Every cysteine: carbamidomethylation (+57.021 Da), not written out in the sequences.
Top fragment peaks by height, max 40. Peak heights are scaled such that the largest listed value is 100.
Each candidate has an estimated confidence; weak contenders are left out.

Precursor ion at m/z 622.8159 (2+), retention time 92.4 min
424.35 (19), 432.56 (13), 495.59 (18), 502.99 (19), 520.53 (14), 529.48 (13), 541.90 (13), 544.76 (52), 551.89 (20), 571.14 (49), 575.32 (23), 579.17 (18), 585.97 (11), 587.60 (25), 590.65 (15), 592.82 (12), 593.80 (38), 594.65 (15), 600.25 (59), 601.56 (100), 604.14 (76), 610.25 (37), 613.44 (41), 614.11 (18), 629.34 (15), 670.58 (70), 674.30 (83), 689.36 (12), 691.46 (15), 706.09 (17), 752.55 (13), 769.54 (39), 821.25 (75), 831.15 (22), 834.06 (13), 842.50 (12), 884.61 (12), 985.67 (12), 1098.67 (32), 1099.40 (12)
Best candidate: (carb)-LGFDVVFNYK (85%)
Elemental formula: C60H85N13O16
Theoretical neutral mass: 1243.6237 Da
Precursor error: -5.2 ppm
Cleavages seen: 7 of 9
From protein: Prostaglandin reductase 1 (PTGR1, Q14914)
Protein's organism: Homo sapiens
Observed mass: 1243.617 Da
Order taken from the database: G2-F3, N8-Y9
Interpreted peaks: 674.30 b6, 821.25 b7, 670.58 y5, 544.76 y9++, 571.14 y4, 613.44 parent-H2O++, 769.54 y6, 1098.67 b9, 575.32 b5, 424.35 y3, 752.55 y6-NH3, 884.61 y7

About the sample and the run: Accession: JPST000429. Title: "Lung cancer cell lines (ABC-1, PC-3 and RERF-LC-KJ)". Organism of origin: Homo sapiens. Sample conditions: strain: PC-3; material: cells; health: lung adenocarcinoma. The peptides result from digestion with trypsin. The instrument in this experiment was LTQ Orbitrap; ions were fragmented by CID. Expect fragment mass errors of up to 0.5 m/z.